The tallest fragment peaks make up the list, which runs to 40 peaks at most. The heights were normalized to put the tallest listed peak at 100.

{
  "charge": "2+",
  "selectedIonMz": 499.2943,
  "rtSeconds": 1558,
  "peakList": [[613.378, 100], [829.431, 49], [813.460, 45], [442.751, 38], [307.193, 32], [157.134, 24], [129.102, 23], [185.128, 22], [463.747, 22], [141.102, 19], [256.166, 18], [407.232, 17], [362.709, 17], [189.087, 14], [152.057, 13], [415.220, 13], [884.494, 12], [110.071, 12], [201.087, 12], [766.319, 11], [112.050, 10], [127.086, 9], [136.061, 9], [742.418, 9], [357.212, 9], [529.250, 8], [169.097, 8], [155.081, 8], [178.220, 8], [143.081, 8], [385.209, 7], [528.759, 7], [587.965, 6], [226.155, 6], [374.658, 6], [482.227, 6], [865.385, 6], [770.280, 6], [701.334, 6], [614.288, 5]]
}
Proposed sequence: LAAEPKVNR
Certainty: near certain, 99%
Modified residues: none
Formula: C43H76N14O13
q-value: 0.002
Neutral mass: 996.574 Da
Order not fixed by the main ion series: P5-R9
Marked peaks: internal AA = 143.081; a2 = 157.134; b2 = 185.128; internal AE = 201.087; internal PK = 226.155; b3 = 256.166; y5 2+ = 307.193; a4 = 357.212; y6-H2O 2+ = 362.709; b4 = 385.209; y7 2+ = 407.232; y8 2+ = 442.751; y5 = 613.378; y6 = 742.418; y7 = 813.460; y8 = 884.494

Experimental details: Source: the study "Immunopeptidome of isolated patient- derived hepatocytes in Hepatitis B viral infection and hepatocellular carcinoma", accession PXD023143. Species sampled: Homo sapiens. Sample conditions: extract: HLA-I bound peptides (immunoprecipitation). The analysis was done without digesting the sample with a protease. Which instrument and fragmentation? Orbitrap Fusion Lumos and HCD.